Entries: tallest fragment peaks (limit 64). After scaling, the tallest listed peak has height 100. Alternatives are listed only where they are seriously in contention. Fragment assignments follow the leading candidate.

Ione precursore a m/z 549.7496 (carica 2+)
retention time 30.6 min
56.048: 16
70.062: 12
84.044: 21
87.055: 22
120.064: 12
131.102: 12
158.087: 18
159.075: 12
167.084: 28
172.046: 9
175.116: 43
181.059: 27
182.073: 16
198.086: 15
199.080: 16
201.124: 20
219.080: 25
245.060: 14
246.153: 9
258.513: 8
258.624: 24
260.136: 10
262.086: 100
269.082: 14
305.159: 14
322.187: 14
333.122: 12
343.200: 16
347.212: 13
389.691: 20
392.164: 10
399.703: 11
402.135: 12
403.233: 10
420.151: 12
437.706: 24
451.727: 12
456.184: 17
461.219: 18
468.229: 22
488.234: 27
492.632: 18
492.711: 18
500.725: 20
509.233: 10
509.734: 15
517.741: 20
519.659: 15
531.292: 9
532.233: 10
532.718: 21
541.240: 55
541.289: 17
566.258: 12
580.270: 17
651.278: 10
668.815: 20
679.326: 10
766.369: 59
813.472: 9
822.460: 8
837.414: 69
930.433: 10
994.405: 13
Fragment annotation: 175.116 (y1 +R), 322.187 (y2 +F), 580.270 (y4 +EE), 766.369 (y6 +SV), 837.414 (y7 +A), 262.086 (b2 +NM[Oxidation]), 333.122 (b3 +A), 420.151 (b4 +S), 305.159 (y2-NH3), 198.086 (b2-CH4SO), 245.060 (b2-NH3), 87.055 (a1), 541.240 (precursor-NH3(2+)), 84.044 (immonium E-H2O)
Best candidate: NM[Oxidation]ASVEEFR, near certain
Mods: oxidation on M2 | Formula: C45H71N13O17S | Mass error: +3.2 ppm | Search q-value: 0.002 | Protein: ABC transporter substrate-binding protein (oppA, I3R270) | Precursor neutral mass: 1097.485 Da | Specificity: one end was not made by the enzyme

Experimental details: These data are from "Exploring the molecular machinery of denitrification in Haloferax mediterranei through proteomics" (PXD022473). Species sampled: Haloferax mediterranei ATCC 33500. Protease used: trypsin. The fragmentation method was CID.